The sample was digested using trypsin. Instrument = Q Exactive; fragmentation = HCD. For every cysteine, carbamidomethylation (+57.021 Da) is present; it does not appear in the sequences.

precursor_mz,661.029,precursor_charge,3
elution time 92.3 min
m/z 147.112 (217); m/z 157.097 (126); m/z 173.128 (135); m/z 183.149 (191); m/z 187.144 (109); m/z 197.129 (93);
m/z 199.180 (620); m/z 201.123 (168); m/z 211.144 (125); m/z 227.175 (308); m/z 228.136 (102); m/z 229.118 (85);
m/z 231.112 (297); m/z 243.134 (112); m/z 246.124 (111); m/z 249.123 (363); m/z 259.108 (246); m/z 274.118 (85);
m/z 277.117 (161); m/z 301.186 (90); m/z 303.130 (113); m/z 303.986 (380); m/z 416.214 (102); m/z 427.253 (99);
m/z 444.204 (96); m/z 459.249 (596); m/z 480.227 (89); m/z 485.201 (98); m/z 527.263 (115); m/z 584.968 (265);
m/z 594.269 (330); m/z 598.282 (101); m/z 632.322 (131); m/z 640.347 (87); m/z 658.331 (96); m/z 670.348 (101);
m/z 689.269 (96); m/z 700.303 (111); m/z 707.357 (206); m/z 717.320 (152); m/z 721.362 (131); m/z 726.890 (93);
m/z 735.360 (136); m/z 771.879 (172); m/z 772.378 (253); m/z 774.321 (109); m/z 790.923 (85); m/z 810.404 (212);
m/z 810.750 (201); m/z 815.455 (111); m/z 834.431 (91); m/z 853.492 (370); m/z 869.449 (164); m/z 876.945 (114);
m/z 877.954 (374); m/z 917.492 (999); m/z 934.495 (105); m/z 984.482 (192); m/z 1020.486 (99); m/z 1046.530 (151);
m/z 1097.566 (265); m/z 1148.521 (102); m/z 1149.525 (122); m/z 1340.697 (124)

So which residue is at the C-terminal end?
R, that is, arginine.

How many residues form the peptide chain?
Length: 19 residues.

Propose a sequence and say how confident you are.
ILSSGAIEILDTQLSHAGR 99%

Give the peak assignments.
a2 at 199.18; b2 at 227.18; int SSGA at 303.13; int AIEI at 427.25; y5 at 527.26; y6 at 640.35; y12++ at 670.35; y13++ at 726.89; y15++ at 790.92; y16++ at 834.43; y8 at 869.45; y17++ at 877.95; y18++ at 934.50; y9 at 984.48; y10 at 1097.57
Apparently also in the isolation window: EFEPLLNWM(ox)K (2+, m/z 661.83): y1 at 147.11; b2 at 277.12; y3 at 480.23; y4 at 594.27; y7 at 917.49; y8 at 1046.53